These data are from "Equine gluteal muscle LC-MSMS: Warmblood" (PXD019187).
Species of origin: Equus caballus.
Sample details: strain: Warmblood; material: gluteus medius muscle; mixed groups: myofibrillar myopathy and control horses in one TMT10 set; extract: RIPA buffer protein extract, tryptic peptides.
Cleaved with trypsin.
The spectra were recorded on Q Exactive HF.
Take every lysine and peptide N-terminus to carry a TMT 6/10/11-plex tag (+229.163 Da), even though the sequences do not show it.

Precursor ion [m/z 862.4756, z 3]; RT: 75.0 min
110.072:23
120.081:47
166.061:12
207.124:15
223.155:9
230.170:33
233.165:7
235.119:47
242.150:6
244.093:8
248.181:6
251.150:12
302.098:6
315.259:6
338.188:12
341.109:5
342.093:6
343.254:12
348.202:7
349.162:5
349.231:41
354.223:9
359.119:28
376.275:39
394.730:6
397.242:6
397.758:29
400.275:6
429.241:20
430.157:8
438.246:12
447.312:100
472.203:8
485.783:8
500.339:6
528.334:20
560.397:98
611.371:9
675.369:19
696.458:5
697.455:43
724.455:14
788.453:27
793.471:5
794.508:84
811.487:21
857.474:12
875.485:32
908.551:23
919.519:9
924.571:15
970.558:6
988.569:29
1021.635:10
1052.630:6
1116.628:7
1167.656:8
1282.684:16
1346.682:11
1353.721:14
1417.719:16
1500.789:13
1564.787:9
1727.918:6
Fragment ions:
376.275 y1+ +K
447.312 y2+ +A
560.397 y3+ +L
697.455 y4+ +H
349.231 y4++
794.508 y5+ +P
397.758 y5++
908.551 y6+ +N
1021.635 y7+ +I
343.254 b1+ +L
400.275 b2+ +G
528.334 b3+ +Q
675.369 b4+ +M[Oxidation]
788.453 b5+ +L
875.485 b6+ +S
988.569 b7+ +I
1116.628 b8+ +Q
1346.682 b10+ +DD
1417.719 b11+ +A
1564.787 b12+ +F
611.371 b4-CH4SO+
724.455 b5-CH4SO+
811.487 b6-CH4SO+
857.474 b6-H2O+
924.571 b7-CH4SO+
970.558 b7-H2O+
1052.630 b8-CH4SO+
1167.656 b9-CH4SO+
1282.684 b10-CH4SO+
1353.721 b11-CH4SO+
1500.789 b12-CH4SO+
1727.918 b14-CH4SO+
315.259 a1+
500.339 a3+
207.124 internal PH-CO
223.155 internal HL-CO
235.119 internal PH
242.150 internal IQ
244.093 internal QD
251.150 internal HL
302.098 internal DDA
348.202 internal PHL
349.162 internal NPH
359.119 internal QDD
430.157 internal QDDA
472.203 internal IQDD
110.072 imm H
120.081 imm F
230.170 cleaved tag
Possible peptides:
#1 LGQM[Oxidation]LSIQDDAFINPHLAK	very strong, 99%
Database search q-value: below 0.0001
Source protein: Atypical kinase COQ8A, mitochondrial (COQ8A, A0A9L0SB36)
Position in protein: 301-319
Taxon: Equus caballus
Order not shown by the fragments: none